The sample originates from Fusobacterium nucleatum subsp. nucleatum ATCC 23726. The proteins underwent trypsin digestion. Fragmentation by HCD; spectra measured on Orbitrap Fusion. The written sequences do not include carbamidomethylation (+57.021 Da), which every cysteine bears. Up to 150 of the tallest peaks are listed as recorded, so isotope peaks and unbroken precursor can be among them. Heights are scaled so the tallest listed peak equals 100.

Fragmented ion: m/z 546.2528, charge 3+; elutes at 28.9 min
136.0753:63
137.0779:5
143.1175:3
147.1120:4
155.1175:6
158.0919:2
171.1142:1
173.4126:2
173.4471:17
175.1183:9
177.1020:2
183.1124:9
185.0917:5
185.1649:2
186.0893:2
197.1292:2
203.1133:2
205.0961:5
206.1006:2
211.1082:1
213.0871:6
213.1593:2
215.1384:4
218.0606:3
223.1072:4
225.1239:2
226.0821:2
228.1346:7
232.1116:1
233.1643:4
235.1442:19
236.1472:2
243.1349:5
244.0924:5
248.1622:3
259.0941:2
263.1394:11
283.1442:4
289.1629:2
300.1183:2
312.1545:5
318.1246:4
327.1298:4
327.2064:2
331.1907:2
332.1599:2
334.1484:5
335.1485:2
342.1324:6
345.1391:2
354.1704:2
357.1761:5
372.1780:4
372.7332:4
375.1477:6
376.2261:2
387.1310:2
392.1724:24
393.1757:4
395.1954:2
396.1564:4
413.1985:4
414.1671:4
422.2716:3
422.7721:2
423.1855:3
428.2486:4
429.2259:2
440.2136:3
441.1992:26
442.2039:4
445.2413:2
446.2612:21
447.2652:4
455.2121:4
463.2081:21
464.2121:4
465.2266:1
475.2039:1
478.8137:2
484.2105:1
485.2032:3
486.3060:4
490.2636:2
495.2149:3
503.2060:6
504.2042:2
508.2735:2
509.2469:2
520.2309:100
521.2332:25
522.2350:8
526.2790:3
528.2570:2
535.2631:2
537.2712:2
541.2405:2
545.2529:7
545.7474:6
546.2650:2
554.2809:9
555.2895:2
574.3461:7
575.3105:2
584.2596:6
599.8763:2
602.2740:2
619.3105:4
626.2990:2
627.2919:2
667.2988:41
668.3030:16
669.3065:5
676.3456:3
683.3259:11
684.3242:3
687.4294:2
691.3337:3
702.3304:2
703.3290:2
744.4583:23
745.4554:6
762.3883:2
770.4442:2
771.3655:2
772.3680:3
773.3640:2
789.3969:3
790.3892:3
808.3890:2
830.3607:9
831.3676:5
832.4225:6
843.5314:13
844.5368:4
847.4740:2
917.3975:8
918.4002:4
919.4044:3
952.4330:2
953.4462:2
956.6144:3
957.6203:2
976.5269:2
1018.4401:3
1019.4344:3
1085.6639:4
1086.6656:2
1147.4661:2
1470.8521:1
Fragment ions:
520.2309 → y5
136.0753 → immonium Y
667.2988 → y6
521.2332 → y5+i
392.1724 → y3
463.2081 → y4
235.1442 → a2
668.3030 → y6+i
263.1394 → b2
830.3607 → y7
175.1183 → y1
917.3975 → y8
522.2350 → y5+2i
228.1346 → internal LN
375.1477 → y3-NH3
503.2060 → y5-NH3
669.3065 → y6+2i
244.0924 → internal NE
357.1761 → internal LNE
205.0961 → internal FG
831.3676 → y7+i
334.1484 → y6^2
137.0779 → immonium Y+i
327.1298 → internal NET-H2O
918.4002 → y8+i
619.3105 → b5
464.2121 → y4+i
393.1757 → y3+i
318.1246 → y2-NH3
1018.4401 → y9
218.0606 → internal GC
1019.4344 → y9+i
919.4044 → y8+2i
236.1472 → a2+i
376.2261 → b3
158.0919 → y1-NH3
345.1391 → internal NET
490.2636 → b4
703.3290 → b6-NH3
602.2740 → b5-NH3
185.1649 → internal VL-CO
1147.4661 → y10
177.1020 → internal FG-CO
952.4330 → b8-H2O
186.0893 → internal GAG
226.0821 → internal NE-H2O
206.1006 → internal FG+i
213.1593 → internal VL
232.1116 → y4^2
Peptide: YVLNETSYFGAGCR - 99%
Chemical formula: C72H105N19O23S
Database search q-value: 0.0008
Source protein: Alcohol dehydrogenase, iron-dependent (HMPREF0397_0443, D5RB58)
Location: 4-17
Protein's organism: Fusobacterium nucleatum